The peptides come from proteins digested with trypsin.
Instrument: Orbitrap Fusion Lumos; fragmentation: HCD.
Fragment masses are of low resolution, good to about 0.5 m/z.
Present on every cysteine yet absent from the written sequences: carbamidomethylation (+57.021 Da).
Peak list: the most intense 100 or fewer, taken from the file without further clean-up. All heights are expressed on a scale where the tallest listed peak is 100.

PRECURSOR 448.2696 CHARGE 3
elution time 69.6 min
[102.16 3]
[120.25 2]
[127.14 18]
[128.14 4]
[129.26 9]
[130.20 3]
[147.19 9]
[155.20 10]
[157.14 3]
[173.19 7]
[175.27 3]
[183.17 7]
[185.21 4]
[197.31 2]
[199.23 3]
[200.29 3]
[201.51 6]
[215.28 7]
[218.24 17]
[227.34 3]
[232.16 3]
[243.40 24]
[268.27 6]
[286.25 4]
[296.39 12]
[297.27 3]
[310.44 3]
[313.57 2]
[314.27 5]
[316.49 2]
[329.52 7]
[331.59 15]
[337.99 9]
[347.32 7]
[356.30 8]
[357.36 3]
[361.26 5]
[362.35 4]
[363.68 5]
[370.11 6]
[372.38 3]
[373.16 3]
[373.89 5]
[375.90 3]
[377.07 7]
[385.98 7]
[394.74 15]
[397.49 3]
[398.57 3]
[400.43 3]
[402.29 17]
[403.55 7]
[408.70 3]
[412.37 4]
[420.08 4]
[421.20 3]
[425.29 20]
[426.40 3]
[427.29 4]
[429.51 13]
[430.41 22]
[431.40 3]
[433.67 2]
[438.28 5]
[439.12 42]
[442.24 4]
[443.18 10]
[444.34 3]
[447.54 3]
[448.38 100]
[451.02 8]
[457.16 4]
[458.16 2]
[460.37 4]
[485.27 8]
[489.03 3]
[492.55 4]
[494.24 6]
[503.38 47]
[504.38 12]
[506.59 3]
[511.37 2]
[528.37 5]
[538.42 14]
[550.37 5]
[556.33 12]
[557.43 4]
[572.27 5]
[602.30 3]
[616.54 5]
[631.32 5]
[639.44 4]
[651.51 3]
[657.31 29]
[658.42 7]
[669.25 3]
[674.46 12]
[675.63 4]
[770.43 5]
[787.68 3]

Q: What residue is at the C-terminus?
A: K = lysine.

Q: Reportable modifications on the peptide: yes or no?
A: Yes. To report: carbamylation on K7.

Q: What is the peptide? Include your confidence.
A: {"EALELLK[Carbamyl]TAIAK": "90%"}

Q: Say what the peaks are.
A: [(102.16, "a1"), (147.19, "y1"), (173.19, "a2"), (183.17, "b2-H2O"), (218.24, "y2"), (286.25, "a3"), (337.99, "y6 2+"), (394.74, "y7 2+"), (402.29, "y4"), (425.29, "b4-H2O"), (426.40, "b4-H2O M+1"), (443.18, "b4"), (444.34, "b4 M+1"), (451.02, "y8 2+"), (503.38, "y5"), (504.38, "y5 M+1"), (528.37, "a5"), (556.33, "b5"), (557.43, "b5 M+1"), (674.46, "y6"), (675.63, "y6 M+1"), (787.68, "y7")]